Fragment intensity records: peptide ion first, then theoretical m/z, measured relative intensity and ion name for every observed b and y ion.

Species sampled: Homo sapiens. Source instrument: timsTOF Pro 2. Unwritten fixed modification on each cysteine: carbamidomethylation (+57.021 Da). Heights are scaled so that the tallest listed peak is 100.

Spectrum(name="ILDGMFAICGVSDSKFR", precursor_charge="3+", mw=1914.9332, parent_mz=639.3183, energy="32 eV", mz_array=[370.190, 450.282, 528.251, 537.314, 584.793, 620.311, 652.341, 693.845, 739.373, 787.876, 838.442, 845.390, 861.454, 895.463, 901.932, 1055.494, 1078.506, 1168.578, 1239.615, 1386.683], intensity_array=[100, 81, 65, 56, 22, 36, 36, 81, 45, 35, 21, 37, 42, 41, 10, 54, 10, 60, 26, 10], assignment=["y6^2", "y3", "y9^2", "y4", "y10^2", "y11^2", "y5", "y12^2", "y6", "y14^2", "y7", "y15^2", "b8", "y8", "y16^2", "y9", "b10", "y10", "y11", "y12"])

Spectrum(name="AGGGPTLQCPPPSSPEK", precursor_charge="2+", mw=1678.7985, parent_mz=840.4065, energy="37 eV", mz_array=[243.109, 340.162, 373.208, 441.209, 460.240, 554.293, 644.325, 682.352, 741.378, 838.430, 842.383, 939.435, 998.461, 1036.488, 1126.520, 1220.573, 1239.604, 1307.605, 1340.651, 1437.704], intensity_array=[11, 24, 44, 24, 68, 50, 38, 34, 52, 100, 45, 6, 35, 10, 20, 16, 26, 5, 12, 5], assignment=["b4", "b5", "y3", "b6", "y4", "b7", "y6", "b8", "y7", "y8", "b9", "b10", "y9", "b11", "y10", "b13", "y11", "b14", "y12", "y13"])

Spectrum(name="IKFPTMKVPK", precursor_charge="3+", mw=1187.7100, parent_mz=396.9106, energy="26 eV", mz_array=[242.186, 244.166, 294.181, 343.234, 400.739, 703.417, 718.396, 800.470], intensity_array=[17, 69, 65, 100, 41, 68, 15, 69], assignment=["b2", "y2", "b5^2", "y3", "y7^2", "y6", "b6", "y7"])